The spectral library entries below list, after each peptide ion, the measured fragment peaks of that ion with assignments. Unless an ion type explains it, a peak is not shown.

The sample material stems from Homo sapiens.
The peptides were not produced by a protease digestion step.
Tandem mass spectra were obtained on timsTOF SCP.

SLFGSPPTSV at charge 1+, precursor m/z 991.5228
282.147:1 [int SPP];296.162:3 [int PPT];383.200:2 [int SPPT];403.221:7 [y4];464.253:3 [a5];474.241:1 [b5-H2O];482.261:3 [y5-H2O];492.243:2 [b5];
500.273:100 [y5];569.292:3 [y6-H2O];571.286:4 [b6-H2O];587.304:3 [y6];626.320:3 [y7-H2O];686.356:2 [b7];773.381:2 [y8-H2O];787.397:3 [b8];
791.398:5 [y8];874.435:3 [b9];973.512:3 [precursor-H2O]
ID confidence: very strong

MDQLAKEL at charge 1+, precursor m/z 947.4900
243.135:2 [y2-H2O];244.094:4 [int DQ];247.074:3 [b2];313.225:2 [int LAK];347.137:6 [a3];375.135:42 [b3];389.241:33 [y3];428.212:8 [int DQLA];
488.219:51 [b4];531.262:15 [a5];559.258:29 [b5];573.359:9 [y5];683.414:2 [y6-H2O];684.396:11 [y6-NH3];687.352:7 [b6];788.407:9 [a7];
798.379:10 [b7-H2O];816.394:100 [b7];929.483:8 [precursor-H2O]
ID confidence: very strong

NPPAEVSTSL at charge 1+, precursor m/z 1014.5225
481.249:6 [a5];491.230:8 [b5-H2O];492.212:21 [b5-NH3];506.285:5 [y5];509.234:9 [b5];608.303:8 [b6];677.336:21 [b7-H2O];695.343:37 [b7];
778.371:6 [b8-H2O];796.386:14 [b8];803.417:37 [y8];883.419:21 [b9];900.478:100 [y9]
ID confidence: very strong

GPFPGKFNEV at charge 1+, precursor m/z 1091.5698
283.176:14 [int PGK];399.203:7 [b4];544.294:8 [int PGKFN];584.326:3 [b6];673.332:6 [int PGKFNE];703.398:5 [a7];713.378:9 [b7-H2O];731.387:17 [b7];
790.413:100 [y7];845.430:7 [b8];937.482:8 [y8];1073.543:4 [precursor-H2O]
ID confidence: very strong

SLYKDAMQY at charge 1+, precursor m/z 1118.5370
292.165:18 [int YK];310.138:5 [y2];315.171:3 [int KDA];364.190:16 [b3];407.200:20 [int YKD];423.177:4 [y3-H2O];478.225:7 [int YKDA];492.283:7 [b4];
512.224:6 [y4];520.273:3 [int LYKD];589.301:41 [b5-H2O];607.310:97 [b5];650.358:20 [a6];660.334:5 [b6-H2O];678.349:100 [b6];737.330:18 [y6-H2O];
755.347:17 [y6];781.398:9 [a7];791.374:11 [b7-H2O];809.390:20 [b7];918.410:12 [y7];920.436:7 [b8-NH3];937.456:18 [b8];1100.536:6 [precursor-H2O];
1101.483:7 [precursor-NH3]
ID confidence: very strong

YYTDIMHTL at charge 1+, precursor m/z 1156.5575
299.143:20 [a2];327.140:46 [b2];330.171:27 [int TDI];352.195:18 [y3-H2O];370.217:28 [y3];483.236:80 [y4-H2O];501.249:68 [y4];525.197:49 [b4-H2O];
543.209:100 [b4];614.337:20 [y5];628.294:36 [a5];656.292:19 [b5];711.351:32 [y6-H2O];769.319:25 [b6-H2O];787.345:16 [b6];812.393:16 [y7-H2O];
830.408:12 [y7];896.407:70 [a7];924.396:24 [b7];1007.433:43 [b8-H2O];1025.449:41 [b8]
ID confidence: very strong